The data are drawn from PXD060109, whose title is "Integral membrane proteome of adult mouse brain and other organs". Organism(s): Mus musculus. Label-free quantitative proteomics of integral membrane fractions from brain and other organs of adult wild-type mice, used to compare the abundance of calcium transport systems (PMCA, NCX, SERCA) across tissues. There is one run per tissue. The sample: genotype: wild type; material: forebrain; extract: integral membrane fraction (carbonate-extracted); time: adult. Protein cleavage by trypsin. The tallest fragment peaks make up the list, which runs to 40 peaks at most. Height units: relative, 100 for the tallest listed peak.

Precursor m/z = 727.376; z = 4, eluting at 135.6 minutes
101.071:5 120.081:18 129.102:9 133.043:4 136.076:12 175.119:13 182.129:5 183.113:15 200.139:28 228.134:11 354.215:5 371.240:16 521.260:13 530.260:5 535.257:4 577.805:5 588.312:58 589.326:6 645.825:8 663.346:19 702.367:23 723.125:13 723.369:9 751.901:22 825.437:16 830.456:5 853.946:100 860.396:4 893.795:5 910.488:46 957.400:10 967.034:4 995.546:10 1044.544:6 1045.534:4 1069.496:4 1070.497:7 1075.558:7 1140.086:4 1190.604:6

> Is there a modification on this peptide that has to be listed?
Yep: carbamidomethylation on C8.

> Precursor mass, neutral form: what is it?
2905.475 Da, found by subtracting 1.00728 from the m/z and multiplying the difference by 4.

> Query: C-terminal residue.
R, arginine.

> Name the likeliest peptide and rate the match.
QVGNKTEC(cam)GLLGFVLDLRQDYEPVR (confident, 99%)

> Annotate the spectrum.
101.07 a1; 120.08 imm. F; 133.04 imm. C(cam); 136.08 imm. Y; 175.12 y1; 200.14 a2; 228.13 b2; 354.22 y3-NH3; 371.24 y3; 535.26 b10-H2O(2+); 588.31 y9(2+); 645.83 y10(2+); 663.35 y5; 702.37 y11(2+); 723.13 precursor-NH3(4+); 723.37 precursor-NH3(4+) isotope; 751.90 y12(2+); 825.44 y13(2+); 853.95 y14(2+); 893.80 y23(3+); 910.49 y15(2+); 957.40 b9-NH3; 967.03 y16(2+); 995.55 y17(2+); 1070.50 b10-NH3; 1075.56 y18(2+); 1140.09 y19(2+); 1190.60 y20(2+)

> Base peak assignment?
The peak at m/z 853.946 belongs to y14(2+), i.e. the last 14 residues (GFVLDLRQDYEPVR), charge 2+.